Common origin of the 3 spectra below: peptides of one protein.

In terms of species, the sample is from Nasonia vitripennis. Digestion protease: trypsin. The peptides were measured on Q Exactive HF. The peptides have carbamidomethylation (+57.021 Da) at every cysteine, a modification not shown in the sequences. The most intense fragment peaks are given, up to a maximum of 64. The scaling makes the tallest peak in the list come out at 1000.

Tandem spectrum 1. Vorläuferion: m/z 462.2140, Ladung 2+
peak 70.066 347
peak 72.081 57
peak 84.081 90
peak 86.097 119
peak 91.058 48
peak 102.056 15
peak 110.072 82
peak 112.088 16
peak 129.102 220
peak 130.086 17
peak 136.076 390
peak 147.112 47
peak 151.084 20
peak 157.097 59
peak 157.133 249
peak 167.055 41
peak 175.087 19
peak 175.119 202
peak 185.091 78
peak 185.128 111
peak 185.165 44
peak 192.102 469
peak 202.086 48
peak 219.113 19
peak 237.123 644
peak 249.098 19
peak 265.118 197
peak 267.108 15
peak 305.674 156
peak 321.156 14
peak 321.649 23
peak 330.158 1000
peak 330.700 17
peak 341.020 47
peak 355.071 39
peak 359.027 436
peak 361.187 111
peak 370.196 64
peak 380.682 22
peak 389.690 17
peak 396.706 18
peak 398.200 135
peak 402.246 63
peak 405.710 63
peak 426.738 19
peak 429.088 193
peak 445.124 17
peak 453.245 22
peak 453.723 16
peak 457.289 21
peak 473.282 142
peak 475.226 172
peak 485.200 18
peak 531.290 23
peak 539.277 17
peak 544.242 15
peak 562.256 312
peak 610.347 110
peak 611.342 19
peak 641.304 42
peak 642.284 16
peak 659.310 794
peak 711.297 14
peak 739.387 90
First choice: YTPSNADR [0.99]
Explained peaks: imm P 70.066, imm R-NH3 112.088, imm Y 136.076, int(PS-CO) 157.097, y1 175.119, int(PS) 185.091, a2 237.123, b2 265.118, y6-H2O++ 321.156, y6-NH3++ 321.649, y6++ 330.158, y7++ 380.682, y4 475.226, int(PSNAD) 485.200, y5-H2O 544.242, y5 562.256, y6-H2O 641.304, y6-NH3 642.284, y6 659.310

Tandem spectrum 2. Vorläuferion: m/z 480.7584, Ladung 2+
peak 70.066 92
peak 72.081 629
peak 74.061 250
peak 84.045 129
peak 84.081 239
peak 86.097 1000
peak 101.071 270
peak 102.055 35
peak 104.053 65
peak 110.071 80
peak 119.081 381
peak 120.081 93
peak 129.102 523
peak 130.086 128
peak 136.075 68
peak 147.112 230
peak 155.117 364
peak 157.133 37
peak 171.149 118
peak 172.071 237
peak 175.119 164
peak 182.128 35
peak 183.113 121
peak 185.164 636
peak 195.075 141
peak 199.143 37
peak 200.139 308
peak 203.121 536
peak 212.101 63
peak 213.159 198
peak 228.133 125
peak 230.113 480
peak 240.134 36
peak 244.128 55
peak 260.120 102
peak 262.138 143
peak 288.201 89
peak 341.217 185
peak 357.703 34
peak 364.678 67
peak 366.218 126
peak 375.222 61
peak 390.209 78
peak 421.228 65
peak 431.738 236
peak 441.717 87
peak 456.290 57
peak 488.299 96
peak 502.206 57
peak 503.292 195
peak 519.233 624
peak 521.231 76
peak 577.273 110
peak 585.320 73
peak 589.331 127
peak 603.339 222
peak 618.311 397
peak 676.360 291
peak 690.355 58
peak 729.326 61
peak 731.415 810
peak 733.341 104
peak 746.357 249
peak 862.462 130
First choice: TQLDLQSR [0.99]
Explained peaks: a1 74.061, imm Q-NH3 84.045, imm L/I 86.097, imm Q 101.071, y1 175.119, b2-H2O 212.101, b2 230.113, y3 390.209, y7-H2O++ 421.228, y4 503.292, y5 618.311, y6 731.415

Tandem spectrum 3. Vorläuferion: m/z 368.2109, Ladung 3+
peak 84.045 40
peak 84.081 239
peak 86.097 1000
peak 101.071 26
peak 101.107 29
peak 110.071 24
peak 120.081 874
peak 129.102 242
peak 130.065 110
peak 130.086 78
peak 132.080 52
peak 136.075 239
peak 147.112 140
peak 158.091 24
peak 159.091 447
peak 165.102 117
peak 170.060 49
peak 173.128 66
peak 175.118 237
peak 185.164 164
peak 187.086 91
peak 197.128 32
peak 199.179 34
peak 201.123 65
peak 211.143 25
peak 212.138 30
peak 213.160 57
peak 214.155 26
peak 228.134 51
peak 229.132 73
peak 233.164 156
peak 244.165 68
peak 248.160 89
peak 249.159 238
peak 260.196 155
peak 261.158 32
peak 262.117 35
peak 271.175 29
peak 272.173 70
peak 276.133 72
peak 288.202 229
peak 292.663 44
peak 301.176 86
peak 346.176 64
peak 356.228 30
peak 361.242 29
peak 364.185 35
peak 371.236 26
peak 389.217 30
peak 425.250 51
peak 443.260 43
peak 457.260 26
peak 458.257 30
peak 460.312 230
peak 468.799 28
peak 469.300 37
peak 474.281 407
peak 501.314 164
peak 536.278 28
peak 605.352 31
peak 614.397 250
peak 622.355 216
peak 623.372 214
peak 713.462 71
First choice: KVQSWWIR [0.99]
Explained peaks: imm Q-NH3 84.045, imm K-NH3 84.081, imm L/I 86.097, imm Q 101.071, a1 101.107, y1-NH3 158.091, imm W 159.091, y1 175.118, b2-NH3 211.143, y3-NH3++ 229.132, y2-NH3 271.175, y2 288.202, b3 356.228, b4-H2O 425.250, b4 443.260, y3 474.281
Probably mixed in: FQLVLTRPK [z=3] - y1 147.112, y2 244.165, b2 276.133, b3 389.217, y4 501.314, y5 614.397, y6 713.462

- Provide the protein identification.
  Lipase maturation factor (100118584, A0A7M7HA50).

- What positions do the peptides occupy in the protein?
  TQLDLQSR (44-51), YTPSNADR (551-558), KVQSWWIR (559-566).

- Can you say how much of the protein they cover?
  Coverage: 24 of 640 residues, 4%.